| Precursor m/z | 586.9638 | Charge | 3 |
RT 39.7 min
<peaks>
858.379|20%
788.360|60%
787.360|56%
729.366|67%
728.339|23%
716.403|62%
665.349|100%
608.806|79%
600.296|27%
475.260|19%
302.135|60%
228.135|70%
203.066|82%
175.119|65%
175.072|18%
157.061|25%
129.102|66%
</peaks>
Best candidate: SDVQIGGRDDLQQATR
ID confidence: high
Modified residues: none; Mass error: +2.2 ppm; Share of listed intensity explained: 72%; Backbone bonds with an ion: 8 of 15; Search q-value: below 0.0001; Order not shown by the fragments: S1-D2, G7-D10, L11-Q12, Q13-T15
Matched peaks: y12++ 665.35; b2 203.07; y11++ 608.81; VQ internal 228.14; y13++ 729.37; y1 175.12; y6 716.40; b3 302.14; b6 600.30; y4 475.26; a2 175.07

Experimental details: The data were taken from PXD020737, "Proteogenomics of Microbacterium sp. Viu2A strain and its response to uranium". The sample was sourced from Microbacterium sp. Conditions of this sample: strain: Viu2A. Proteolysis was carried out with trypsin. The peptides were measured on Q Exactive HF.